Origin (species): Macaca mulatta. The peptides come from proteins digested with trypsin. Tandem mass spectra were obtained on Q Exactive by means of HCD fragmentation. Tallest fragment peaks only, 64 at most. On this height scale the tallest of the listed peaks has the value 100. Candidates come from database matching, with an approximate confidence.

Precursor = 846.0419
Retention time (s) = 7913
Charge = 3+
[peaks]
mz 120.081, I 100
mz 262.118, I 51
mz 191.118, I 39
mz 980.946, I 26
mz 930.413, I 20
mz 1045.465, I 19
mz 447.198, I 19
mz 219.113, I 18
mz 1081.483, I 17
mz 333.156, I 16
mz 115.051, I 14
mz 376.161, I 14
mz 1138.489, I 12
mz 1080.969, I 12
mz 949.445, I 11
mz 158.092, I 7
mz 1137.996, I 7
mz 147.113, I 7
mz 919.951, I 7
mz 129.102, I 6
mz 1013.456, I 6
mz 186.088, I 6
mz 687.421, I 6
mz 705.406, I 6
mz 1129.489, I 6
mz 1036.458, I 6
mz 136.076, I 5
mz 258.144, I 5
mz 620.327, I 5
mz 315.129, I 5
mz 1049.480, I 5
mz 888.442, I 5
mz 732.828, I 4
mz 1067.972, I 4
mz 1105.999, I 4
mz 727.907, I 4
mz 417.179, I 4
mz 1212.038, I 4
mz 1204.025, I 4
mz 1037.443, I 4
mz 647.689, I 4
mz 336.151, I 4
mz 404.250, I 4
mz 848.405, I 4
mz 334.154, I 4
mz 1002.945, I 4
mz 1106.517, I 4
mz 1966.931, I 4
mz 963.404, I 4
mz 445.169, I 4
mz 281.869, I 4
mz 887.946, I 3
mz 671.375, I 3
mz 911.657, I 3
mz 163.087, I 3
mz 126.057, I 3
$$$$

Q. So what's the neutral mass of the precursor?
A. 2535.104 Da, calculated as (m/z − 1.00728) × 3.

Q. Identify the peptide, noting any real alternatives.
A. [+43.0058]-AFNAETFTFHADM[+15.9949]C[+57.0215]TLSEKEK
Conf.: 0.85

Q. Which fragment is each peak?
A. y1 = 147.113, y3 = 404.250, y5 = 620.327, y12++ = 732.828, y15++ = 930.413, y16++ = 980.946, y17++ = 1045.465, y18++ = 1080.969, y19++ = 1137.996, b1 = 115.051, b2 = 262.118, b3 = 376.161, b4 = 447.198, y1-H2O = 129.102, y2-H2O = 258.144, y17-H2O++ = 1036.458, y19-CH4SO++ = 1105.999, y19-NH3++ = 1129.489, int NA-CO = 158.092, int NA = 186.088, int NAE = 315.129, int FNA = 333.156, imm F = 120.081, y19++ iso1 = 1138.489

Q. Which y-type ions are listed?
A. y1, y3, y5, y12, y15, y16, y17, y18 and y19.

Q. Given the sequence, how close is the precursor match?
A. Taking 846.0422 as the calculated m/z, the error equals -0.3 ppm.